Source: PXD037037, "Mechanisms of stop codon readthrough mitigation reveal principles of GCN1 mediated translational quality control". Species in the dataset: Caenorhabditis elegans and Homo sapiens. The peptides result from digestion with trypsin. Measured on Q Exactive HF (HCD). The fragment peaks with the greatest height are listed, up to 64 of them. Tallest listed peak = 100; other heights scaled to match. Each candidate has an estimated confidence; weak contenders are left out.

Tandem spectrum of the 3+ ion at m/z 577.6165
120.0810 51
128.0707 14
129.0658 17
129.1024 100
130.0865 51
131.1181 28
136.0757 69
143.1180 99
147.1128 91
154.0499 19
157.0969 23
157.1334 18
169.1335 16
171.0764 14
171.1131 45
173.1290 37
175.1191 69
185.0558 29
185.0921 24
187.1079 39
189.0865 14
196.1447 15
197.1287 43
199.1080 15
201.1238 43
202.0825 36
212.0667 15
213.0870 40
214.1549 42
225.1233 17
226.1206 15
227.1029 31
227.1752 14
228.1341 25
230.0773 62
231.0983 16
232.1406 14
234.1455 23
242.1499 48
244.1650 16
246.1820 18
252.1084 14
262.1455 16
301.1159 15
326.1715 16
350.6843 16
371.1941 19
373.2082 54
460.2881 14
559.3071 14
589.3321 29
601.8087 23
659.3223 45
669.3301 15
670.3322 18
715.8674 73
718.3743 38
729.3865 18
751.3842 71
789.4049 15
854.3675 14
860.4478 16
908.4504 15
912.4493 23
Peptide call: DNALDRADAAEEK[+58.0055]VR (prob. 75%)
Measured neutral mass: 1729.828 Da
Peak labels: y1 (175.12), a2 (202.08), b2-H2O (212.07), b2 (230.08), b3 (301.12), y5-H2O++ (350.68), y3 (460.29), y4 (589.33), y10++ (601.81), y11++ (659.32), y12++ (715.87), y5 (718.37), y13++ (751.38), y6 (789.40), b8-NH3 (854.37), y7 (860.45)